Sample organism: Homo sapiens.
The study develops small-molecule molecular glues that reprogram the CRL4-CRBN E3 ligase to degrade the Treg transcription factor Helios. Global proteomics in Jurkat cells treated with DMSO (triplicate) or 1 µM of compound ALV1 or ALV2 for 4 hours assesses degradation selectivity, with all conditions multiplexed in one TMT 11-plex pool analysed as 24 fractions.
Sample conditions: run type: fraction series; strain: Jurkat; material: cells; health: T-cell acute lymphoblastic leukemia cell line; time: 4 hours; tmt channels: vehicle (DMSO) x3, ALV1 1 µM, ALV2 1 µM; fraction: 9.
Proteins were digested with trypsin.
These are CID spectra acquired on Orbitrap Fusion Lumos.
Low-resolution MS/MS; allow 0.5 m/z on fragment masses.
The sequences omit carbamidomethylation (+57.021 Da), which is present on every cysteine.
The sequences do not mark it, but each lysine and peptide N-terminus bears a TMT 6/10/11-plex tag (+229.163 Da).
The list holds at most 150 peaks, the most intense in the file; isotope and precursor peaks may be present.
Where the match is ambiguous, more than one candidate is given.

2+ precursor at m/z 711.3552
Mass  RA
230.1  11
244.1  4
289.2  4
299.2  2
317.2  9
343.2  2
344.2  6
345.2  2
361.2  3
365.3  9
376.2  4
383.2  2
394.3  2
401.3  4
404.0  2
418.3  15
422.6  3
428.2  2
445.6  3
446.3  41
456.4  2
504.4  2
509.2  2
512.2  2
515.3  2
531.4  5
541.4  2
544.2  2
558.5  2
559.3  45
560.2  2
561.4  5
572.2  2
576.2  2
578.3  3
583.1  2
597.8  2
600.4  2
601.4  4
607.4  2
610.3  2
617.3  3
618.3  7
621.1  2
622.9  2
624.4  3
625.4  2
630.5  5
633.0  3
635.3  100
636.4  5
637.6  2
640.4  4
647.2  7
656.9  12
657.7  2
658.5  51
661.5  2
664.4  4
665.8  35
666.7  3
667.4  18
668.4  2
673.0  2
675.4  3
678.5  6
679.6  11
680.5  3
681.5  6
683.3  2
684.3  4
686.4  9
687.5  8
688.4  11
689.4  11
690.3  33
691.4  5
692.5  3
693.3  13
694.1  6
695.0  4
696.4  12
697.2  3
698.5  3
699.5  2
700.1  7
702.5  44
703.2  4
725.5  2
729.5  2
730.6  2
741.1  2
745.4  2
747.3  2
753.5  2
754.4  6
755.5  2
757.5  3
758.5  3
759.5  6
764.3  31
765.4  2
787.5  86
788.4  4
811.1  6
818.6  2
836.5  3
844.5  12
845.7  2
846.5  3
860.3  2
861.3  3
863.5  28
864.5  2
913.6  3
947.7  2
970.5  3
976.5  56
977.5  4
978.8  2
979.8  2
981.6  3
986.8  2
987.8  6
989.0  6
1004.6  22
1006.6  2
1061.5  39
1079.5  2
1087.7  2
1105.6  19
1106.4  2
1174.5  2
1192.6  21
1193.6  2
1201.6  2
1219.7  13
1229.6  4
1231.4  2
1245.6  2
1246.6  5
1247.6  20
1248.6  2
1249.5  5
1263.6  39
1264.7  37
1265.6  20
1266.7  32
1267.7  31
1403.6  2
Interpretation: SELVEGCGWR, probability 99%
Modified residues: only the fixed ones
Mass error: -0.9 ppm
Intensity explained: 53%
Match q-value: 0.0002
Protein match: Tripartite motif-containing protein 14 (TRIM14, Q14142)
Protein's organism: Homo sapiens
Stretches of unproven order: none
Ion assignments:
- 289.2: a1+
- 317.2: b1+
- 344.2: y2-NH3+
- 361.2: y2+
- 401.3: y3-NH3+
- 418.3: y3+ or a2+
- 428.2: b2-H2O+
- 446.3: b2+
- 531.4: a3+
- 559.3: b3+
- 561.4: y4-NH3+
- 578.3: y4+
- 617.3: y5-H2O+
- 618.3: y5-NH3+
- 630.5: a4+
- 635.3: y5+
- 636.4: y5+ isotope
- 640.4: b4-H2O+
- 658.5: b4+
- 702.5: precursor-H2O++
- 759.5: a5+
- 764.3: y6+
- 765.4: y6+ isotope
- 787.5: b5+
- 788.4: b5+ isotope
- 844.5: b6+
- 845.7: b6+ isotope
- 863.5: y7+
- 864.5: y7+ isotope
- 976.5: y8+
- 977.5: y8+ isotope
- 1004.6: b7+
- 1061.5: b8+
- 1105.6: y9+
- 1106.4: y9+ isotope
- 1219.7: a9+
- 1229.6: b9-H2O+
- 1247.6: b9+
- 1248.6: b9+ isotope